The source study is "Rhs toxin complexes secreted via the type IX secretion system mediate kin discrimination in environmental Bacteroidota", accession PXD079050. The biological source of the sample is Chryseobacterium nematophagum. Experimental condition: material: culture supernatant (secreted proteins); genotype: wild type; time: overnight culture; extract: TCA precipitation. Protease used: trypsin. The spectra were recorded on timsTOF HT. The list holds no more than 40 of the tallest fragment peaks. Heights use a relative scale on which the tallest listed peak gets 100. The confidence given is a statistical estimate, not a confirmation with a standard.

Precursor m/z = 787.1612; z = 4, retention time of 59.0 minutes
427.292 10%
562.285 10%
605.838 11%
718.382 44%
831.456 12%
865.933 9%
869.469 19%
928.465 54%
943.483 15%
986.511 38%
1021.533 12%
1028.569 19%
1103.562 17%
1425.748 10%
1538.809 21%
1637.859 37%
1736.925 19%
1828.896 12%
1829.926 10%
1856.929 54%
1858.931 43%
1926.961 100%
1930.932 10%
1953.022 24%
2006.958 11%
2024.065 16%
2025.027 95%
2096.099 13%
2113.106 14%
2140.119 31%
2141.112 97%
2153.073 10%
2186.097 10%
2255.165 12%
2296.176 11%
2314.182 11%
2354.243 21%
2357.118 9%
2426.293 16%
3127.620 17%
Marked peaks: 2025.027: b19-NH3, 928.465: y9-NH3, 718.382: y7, 1637.859: b15, 1953.022: b18-H2O, 1538.809: b14, 1736.925: b16, 1103.562: y11, 2024.065: b19-H2O, 2113.106: b20, 2096.099: b20-NH3, 1021.533: b19 2+, 831.456: y8, 2314.182: b22, 2296.176: b22-H2O, 562.285: y5
Best hit: IKPSTVHSAFQIDNVVFSAASNLGVADQTK isolated at M+1
Confidence: favoured
Neutral mass: 3144.616 Da (M+1 peak)